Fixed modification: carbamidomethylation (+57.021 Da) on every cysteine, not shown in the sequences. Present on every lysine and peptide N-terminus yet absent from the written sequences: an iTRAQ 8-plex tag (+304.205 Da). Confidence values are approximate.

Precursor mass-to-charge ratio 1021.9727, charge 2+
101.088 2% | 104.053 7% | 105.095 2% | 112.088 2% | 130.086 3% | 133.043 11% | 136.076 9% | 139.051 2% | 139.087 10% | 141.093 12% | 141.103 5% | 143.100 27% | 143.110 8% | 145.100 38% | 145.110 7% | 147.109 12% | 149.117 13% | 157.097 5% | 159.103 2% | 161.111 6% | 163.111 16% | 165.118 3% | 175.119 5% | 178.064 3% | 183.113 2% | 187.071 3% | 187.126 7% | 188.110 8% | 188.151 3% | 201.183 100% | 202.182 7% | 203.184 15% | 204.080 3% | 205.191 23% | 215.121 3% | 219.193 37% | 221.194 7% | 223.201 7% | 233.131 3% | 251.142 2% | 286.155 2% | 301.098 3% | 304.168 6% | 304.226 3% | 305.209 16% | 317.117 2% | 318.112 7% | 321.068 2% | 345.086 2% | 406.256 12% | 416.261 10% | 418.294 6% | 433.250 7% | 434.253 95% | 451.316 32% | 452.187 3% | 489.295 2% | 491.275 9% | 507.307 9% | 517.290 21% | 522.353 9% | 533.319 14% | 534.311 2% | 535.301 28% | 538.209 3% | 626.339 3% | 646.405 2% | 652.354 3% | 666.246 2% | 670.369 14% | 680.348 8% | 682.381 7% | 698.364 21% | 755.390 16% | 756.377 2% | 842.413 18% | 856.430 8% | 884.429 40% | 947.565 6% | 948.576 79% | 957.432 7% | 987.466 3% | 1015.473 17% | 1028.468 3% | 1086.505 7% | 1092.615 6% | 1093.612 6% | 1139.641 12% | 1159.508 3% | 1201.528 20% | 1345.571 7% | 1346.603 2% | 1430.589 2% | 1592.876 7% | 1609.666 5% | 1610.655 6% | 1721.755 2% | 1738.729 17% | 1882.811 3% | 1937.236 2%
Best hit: ETYGEMADCCAK (0.99)
Modified residues: only the fixed ones
Molecular formula: C70[13C]14H135N21[15N]2O29S3
Explained intensity: 42%
Cleavages seen: 11 of 11
Source protein: Albumin (ALB, P02768)
Location: 106-117
Annotated peaks:
y1 451.316
y2 522.353
y3 682.381
y4 842.413
y5 957.432
y6 1028.468
y7 1159.508
y9 1345.571
y11 1609.666
b1 434.253
b2 535.301
b3 698.364
b4 755.390
b5 884.429
b6 1015.473
b7 1086.505
b8 1201.528
b2-H2O 517.290
b3-H2O 680.348
a1 406.256
a2 507.307
a3 670.369
a5 856.430
a6 987.466
int. GEM 318.112
imm(M) 104.053
imm(C(cam)) 133.043
imm(Y) 136.076
intact tag 305.209
y11 isotope 1610.655

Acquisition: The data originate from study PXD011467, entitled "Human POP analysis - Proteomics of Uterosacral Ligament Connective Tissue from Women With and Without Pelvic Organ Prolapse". The material is from Homo sapiens. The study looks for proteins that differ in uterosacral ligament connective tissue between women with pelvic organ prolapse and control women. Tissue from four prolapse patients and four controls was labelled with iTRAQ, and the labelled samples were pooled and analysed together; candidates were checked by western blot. The protein sample was treated with trypsin for digestion. Note that the instrument was Q Exactive.